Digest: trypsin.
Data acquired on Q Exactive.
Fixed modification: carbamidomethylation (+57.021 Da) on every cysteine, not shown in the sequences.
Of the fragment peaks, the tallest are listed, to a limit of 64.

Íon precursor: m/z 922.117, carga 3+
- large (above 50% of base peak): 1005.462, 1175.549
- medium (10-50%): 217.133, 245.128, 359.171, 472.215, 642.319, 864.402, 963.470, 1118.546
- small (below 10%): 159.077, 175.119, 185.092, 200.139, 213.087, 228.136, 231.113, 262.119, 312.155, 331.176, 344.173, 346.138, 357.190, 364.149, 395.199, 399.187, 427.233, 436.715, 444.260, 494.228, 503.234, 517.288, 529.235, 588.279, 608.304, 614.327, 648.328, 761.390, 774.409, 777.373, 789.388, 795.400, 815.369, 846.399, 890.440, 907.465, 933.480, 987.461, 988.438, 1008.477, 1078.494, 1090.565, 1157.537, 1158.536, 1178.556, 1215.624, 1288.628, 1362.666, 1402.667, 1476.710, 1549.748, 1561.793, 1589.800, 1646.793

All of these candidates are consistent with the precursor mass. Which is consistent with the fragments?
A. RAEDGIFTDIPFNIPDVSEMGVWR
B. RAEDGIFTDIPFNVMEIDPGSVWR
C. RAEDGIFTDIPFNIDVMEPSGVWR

A, which is RAEDGIFTDIPFNIPDVSEMGVWR.

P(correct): 99%
Matched peaks: y1 175.119; int PD-CO 185.092; int NI-CO 200.139; int PD 213.087; int PF-CO 217.133; int NI 228.136; int PF 245.128; int FN 262.119; int PDV 312.155; y2-NH3 344.173; int FTD-H2O 346.138; b3 357.190; int PFN 359.171; int FTD 364.149; b7^2 395.199; int PDVS 399.187; b8-H2O^2 436.715; b4 472.215; b9-H2O^2 494.228; b9^2 503.234; y4 517.288; b5 529.235; y10^2 588.279; b11^2 608.304; a6 614.327; b6 642.319; y5 648.328; a7 761.390; y6 777.373; b7 789.388; b14^2 795.400; y7-H2O 846.399; y7 864.402; b8 890.440; y8 963.470; b9-NH3 988.438; b9 1005.462; y9 1078.494; b10 1118.546; y10-H2O 1157.537; y10-H2O M+1 1158.536; y10 1175.549; y11 1288.628; b12 1362.666; y12 1402.667; b13 1476.710; y13 1549.748; a14 1561.793; b14 1589.800; y14 1646.793